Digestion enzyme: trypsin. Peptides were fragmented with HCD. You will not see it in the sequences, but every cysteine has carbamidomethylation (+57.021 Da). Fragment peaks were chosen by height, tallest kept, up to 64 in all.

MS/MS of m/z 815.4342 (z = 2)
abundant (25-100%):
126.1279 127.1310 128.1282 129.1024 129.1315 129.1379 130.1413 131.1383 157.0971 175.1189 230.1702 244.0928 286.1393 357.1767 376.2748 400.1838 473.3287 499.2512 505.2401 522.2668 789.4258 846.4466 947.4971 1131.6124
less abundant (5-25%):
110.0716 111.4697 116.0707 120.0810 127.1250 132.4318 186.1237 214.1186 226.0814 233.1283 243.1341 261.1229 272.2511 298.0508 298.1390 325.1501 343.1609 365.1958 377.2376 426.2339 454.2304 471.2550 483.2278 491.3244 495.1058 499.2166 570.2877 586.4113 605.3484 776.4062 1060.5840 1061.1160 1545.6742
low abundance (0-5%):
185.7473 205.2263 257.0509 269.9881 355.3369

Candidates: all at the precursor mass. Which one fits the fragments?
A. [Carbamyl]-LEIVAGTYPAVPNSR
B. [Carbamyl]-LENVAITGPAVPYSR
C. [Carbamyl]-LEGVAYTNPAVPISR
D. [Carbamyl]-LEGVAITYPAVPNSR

B - [Carbamyl]-LENVAITGPAVPYSR. Compare the matched b and y ions: 3 for A, 12 for B, 4 for C and 4 for D.

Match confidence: near certain
Peak labels:
ion	m/z
a(1)	129.10
b(1)	157.10
y(1)	175.12
internal-NV-CO	186.12
internal-NV	214.12
internal-EN-H2O	226.08
internal-PY-CO	233.13
internal-EN	244.09
internal-PY	261.12
b(2)	286.14
internal-ENV-H2O	325.15
internal-ENV	343.16
b(3)	400.18
a(4)	471.26
b(4)	499.25
y(4)-NH3	505.24
y(4)	522.27
b(5)	570.29
y(7)	789.43
y(8)	846.45
y(9)	947.50
y(10)	1060.58
y(11)	1131.61